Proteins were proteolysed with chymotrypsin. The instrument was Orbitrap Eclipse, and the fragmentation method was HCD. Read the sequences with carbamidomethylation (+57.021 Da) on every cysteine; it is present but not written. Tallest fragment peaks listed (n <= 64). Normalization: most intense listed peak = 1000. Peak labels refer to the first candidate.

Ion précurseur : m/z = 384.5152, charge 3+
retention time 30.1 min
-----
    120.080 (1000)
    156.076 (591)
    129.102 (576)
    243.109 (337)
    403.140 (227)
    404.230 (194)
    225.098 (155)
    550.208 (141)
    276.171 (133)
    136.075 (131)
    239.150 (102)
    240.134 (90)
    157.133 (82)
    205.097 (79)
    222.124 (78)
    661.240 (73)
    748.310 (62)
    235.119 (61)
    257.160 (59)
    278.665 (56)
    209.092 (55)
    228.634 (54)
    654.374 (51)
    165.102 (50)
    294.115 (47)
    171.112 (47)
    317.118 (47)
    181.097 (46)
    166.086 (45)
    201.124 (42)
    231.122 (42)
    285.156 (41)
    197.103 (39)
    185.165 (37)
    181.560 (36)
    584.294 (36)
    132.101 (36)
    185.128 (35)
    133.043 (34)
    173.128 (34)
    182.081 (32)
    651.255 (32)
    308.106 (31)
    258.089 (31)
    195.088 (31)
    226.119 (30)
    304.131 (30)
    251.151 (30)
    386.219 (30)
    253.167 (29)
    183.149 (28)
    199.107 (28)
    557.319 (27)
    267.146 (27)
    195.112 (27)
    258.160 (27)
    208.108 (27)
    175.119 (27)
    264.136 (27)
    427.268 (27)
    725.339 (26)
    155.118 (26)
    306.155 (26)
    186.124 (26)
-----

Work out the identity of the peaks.
120.080 = Imm-F, 133.043 = Imm-C(cam), 156.076 = y1+, 171.112 = internal-PT-CO, 181.097 = internal-PT-H2O, 199.107 = internal-PT, 225.098 = y2-H2O+, 226.119 = internal-QP, 243.109 = y2+, 257.160 = internal-KQ, 258.160 = b2-H2O+, 276.171 = b2+, 308.106 = internal-FC, 386.219 = b3-H2O+, 403.140 = y3+, 404.230 = b3+, 550.208 = y4+, 651.255 = y5+, 748.310 = y6+

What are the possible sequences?
1) FKQPTFCSH (very strong)